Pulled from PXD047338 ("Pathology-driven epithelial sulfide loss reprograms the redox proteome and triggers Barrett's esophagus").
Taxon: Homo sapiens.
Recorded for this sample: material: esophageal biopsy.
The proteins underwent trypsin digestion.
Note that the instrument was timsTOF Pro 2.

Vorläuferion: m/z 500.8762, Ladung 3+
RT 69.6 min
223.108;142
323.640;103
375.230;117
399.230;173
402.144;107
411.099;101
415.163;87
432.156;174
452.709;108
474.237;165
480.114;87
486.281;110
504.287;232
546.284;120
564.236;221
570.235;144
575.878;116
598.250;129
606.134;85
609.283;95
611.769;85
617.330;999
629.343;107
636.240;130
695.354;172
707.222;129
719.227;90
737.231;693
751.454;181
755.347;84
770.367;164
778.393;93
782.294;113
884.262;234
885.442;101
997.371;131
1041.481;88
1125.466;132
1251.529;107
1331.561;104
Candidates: unknown
Neutral mass: 1499.607 Da